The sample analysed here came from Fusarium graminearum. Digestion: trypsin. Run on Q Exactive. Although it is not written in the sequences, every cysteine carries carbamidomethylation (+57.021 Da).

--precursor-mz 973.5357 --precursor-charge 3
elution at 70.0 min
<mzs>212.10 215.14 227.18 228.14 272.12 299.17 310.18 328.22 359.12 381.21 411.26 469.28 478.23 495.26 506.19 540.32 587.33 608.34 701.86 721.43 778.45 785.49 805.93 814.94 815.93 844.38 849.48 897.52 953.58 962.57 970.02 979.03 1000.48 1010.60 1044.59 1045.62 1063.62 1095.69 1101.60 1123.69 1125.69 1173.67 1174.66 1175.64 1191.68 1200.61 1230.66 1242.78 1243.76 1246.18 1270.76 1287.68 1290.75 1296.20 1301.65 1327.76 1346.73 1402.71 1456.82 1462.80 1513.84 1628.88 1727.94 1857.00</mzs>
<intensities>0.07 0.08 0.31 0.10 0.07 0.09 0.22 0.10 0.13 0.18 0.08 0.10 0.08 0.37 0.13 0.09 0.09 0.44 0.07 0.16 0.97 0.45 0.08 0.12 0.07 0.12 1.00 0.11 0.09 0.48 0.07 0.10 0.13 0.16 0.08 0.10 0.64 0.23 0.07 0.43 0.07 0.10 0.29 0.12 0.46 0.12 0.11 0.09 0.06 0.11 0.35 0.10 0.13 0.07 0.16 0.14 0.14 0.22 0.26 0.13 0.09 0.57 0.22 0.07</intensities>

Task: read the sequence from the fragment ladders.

Precursor m/z 973.5357, charge 3+, neutral mass 2917.585 Da.

Reading the y ions from the C-terminus, with water plus a proton (19.018) as the start:
y2 310.18: +291.16 = maybe K + Y; order not shown
y3 381.21: +71.03 = A
y4 495.26: +114.05 = N
y5 608.34: +113.08 = L/I
y6 721.43: +113.09 = L/I
y7 778.45: +57.02 = G
y8 849.48: +71.03 = A
y9 962.57: +113.09 = L/I
y10 1063.62: +101.05 = T
y11 1191.68: +128.06 = Q
y12 1290.75: +99.07 = V
y14 1462.80: +172.05 = maybe D + G; order not shown
From the end of the y ladder to the whole peptide (MH+): 1455.79 = an unresolved gap

In the b series, reading runs from the N-terminus and begins at a proton (1.007):
b2 227.18: +226.17 = possibly L/I + L/I
b3 328.22: +101.04 = T
b 785.49: +457.27 = an unresolved gap
b 953.58: +168.09 = maybe A + P; order not shown
b 1010.60: +57.02 = G
b 1123.69: +113.09 = L/I
b 1270.76: +147.07 = F
b 1456.82: +186.06 = maybe W, or A + D, or E + G; order not shown
b 1513.84: +57.02 = G
b 1628.88: +115.04 = D
b 1727.94: +99.06 = V

Together the steps give (226.17 Da)T(457.27 Da)(168.09 Da)GLF(186.06 Da)GDVQTLAGLLNA(291.16 Da), with each open stretch written as its mass. Leu and Ile weigh the same, so both are written L.

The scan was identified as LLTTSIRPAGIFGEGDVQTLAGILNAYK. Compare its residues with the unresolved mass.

LL weighs 226.168, for the gap of 226.17.
TSIR weighs 457.265, for the gap of 457.27.
PA weighs 168.090, for the gap of 168.09.
GE weighs 186.064, for the gap of 186.06.
YK weighs 291.158, for the gap of 291.16.
Its calculated mass is 2917.591 Da, and the precursor gives 2917.585.

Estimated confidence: very high
Ions assigned:
y2 310.18
y3 381.21
y4 495.26
y5 608.34
y6 721.43
y7 778.45
y8 849.48
y9 962.57
y10 1063.62
y11 1191.68
y12 1290.75
y14 1462.80
y25^2 1296.20
y26^2 1346.73
b2 227.18
b3 328.22
b7 785.49
b9 953.58
b10 1010.60
b11 1123.69
b12 1270.76
b14 1456.82
b15 1513.84
b16 1628.88
b16^2 814.94
b17 1727.94
b19^2 979.03
y4-17 478.23
y10-18 1045.62
y11-18 1173.67
y11-17 1174.66
y11-18^2 587.33
y16-18^2 815.93
y25-17^2 1287.68
b4-18 411.26
b16-18^2 805.93
b19-18^2 970.02
a11 1095.69
internal LT 215.14
internal VQ 228.14
internal GDV 272.12
internal LNA 299.17
internal GEGD 359.12